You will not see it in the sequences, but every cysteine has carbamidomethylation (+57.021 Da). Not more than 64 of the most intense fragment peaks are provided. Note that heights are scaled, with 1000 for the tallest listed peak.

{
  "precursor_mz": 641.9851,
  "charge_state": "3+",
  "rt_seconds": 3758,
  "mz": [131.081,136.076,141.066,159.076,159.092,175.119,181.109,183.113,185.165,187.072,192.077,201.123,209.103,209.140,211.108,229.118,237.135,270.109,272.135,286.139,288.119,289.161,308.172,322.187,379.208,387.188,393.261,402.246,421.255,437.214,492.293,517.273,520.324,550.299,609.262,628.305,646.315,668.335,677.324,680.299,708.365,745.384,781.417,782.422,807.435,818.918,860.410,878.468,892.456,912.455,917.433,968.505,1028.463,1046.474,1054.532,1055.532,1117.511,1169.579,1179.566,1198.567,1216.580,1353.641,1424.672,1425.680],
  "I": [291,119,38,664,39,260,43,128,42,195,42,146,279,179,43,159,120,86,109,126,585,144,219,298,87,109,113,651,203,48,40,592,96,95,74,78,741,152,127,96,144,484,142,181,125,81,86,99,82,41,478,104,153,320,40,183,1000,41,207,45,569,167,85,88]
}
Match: TGEVIAHVAEGDVEDINR
Assignment confidence: very strong
Modifications: none
Formula: C80H130N24O31
Precursor mass error: +0.0 ppm
Backbone bonds with an ion: 16 of 17
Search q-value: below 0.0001
Precursor neutral mass: 1922.933 Da
Assigned peaks: y1 +R = 175.119; y2 +N = 289.161; y3 +I = 402.246; y4 +D = 517.273; y5 +E = 646.315; y6 +V = 745.384; y7 +D = 860.410; y8 +G = 917.433; y9 +E = 1046.474; y10 +A = 1117.511; y11 +V = 1216.580; y12 +H = 1353.641; y12²⁺ = 677.324; y13 +A = 1424.672; y15²⁺ +VI = 818.918; b2 +TG = 159.076; b3 +E = 288.119; b4 +V = 387.188; b7 +IAH = 708.365; b8 +V = 807.435; b9 +A = 878.468; b12 +EGD = 1179.566; y2-NH3 = 272.135; y5-H2O = 628.305; y9-H2O = 1028.463; y11-H2O = 1198.567; b2-H2O = 141.066; b3-H2O = 270.109; a2 = 131.081; internal AH-CO = 181.109; internal GE = 187.072; internal EV-CO = 201.123; internal AH = 209.103; internal HV-CO = 209.140; internal EV-H2O = 211.108; internal EV = 229.118; internal HV = 237.135; internal GEV = 286.139; internal AHV = 308.172; internal IAH = 322.187; internal AHVA = 379.208; internal VIAH = 421.255; internal HVAE = 437.214; y13 isotope = 1425.680

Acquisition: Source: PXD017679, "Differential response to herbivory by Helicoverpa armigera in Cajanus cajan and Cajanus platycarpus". Biological source: Cajanus cajan. Conditions of this sample: material: leaf. The digest was prepared with trypsin. Spectra were acquired on Q Exactive HF.